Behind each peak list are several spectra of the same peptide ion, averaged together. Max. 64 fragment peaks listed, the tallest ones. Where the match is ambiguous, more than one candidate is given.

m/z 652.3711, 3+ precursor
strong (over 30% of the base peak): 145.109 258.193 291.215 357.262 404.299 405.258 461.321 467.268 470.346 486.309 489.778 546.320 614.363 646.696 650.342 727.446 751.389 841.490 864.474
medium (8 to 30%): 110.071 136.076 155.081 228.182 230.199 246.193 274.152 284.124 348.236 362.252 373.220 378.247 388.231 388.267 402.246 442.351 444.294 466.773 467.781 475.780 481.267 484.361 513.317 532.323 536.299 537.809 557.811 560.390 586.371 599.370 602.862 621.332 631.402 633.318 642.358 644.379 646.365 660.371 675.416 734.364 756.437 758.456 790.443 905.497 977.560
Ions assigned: [(291.215, "y1+"), (405.258, "y2+"), (536.299, "y3+"), (650.342, "y4+"), (751.389, "y5+"), (864.474, "y6+"), (977.560, "y7+"), (557.811, "y8++"), (274.152, "b1+"), (373.220, "b2+"), (486.309, "b3+"), (614.363, "b4+"), (727.446, "b5+"), (841.490, "b6+"), (489.778, "b7++"), (546.320, "b8++"), (602.862, "b9++"), (388.231, "y2-NH3+"), (633.318, "y4-NH3+"), (734.364, "y5-NH3+"), (481.267, "b7-NH3++"), (537.809, "b8-NH3++"), (644.379, "b10-H2O++"), (586.371, "a4+"), (646.365, "parent-H2O+++"), (646.696, "parent-NH3+++"), (110.071, "imm H"), (145.109, "tag ion")]
Putative peptide: (+144.10)-EVIQINHLITNMNK(+144.10)
Match confidence: confident
Close rivals: none close
Mods: an iTRAQ 4-plex tag on the N-terminus and an iTRAQ 4-plex tag on K14
Monoisotopic mass: 1954.0914 Da
Backbone bonds with an ion: 13 of 13

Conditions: Taxonomy: Plasmodium falciparum. For these spectra the fragmentation method was HCD.